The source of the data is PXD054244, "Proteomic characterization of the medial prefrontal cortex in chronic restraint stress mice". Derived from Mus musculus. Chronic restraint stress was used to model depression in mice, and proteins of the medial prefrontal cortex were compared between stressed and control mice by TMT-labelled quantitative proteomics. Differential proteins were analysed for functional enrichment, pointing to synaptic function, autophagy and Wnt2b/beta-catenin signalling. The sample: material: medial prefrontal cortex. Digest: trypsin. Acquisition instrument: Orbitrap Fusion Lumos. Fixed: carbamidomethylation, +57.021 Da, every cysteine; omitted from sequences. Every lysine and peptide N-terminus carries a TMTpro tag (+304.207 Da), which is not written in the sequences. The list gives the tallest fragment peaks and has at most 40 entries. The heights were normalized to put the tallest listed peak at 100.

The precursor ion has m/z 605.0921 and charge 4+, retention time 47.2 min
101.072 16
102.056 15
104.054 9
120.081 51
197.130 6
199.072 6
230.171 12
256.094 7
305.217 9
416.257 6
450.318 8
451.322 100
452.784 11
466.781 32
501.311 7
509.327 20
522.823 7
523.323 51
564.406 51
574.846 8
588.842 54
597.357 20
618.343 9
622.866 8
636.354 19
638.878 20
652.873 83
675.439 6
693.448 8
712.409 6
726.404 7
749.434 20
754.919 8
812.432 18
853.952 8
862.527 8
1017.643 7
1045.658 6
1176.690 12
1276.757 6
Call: REIQTIMQFGDTEIK
How sure: very high
Next best: n/a
Modifications: only the fixed ones
Molecular formula: C94[13C]14H179N23[15N]4O32S
Theoretical neutral mass: 2416.3281 Da
Matched intensity: 71%
Cleavages seen: 11 of 14
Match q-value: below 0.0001
Organism: Mus musculus
Order not fixed by the main ion series: R1-Q4
Marked peaks:
m/z 451.322: y1
m/z 652.873: b8++
m/z 588.842: b7++
m/z 523.323: b6++
m/z 120.081: Imm-F
m/z 564.406: y2
m/z 466.781: b5++
m/z 812.432: b11++
m/z 101.072: Imm-Q
m/z 102.056: Imm-E
m/z 1176.690: b7
m/z 305.217: tag ion
m/z 104.054: Imm-M
m/z 754.919: b10++
m/z 693.448: y3
m/z 853.952: b12-H2O++
m/z 726.404: b9++
m/z 416.257: b4++
m/z 675.439: y3-H2O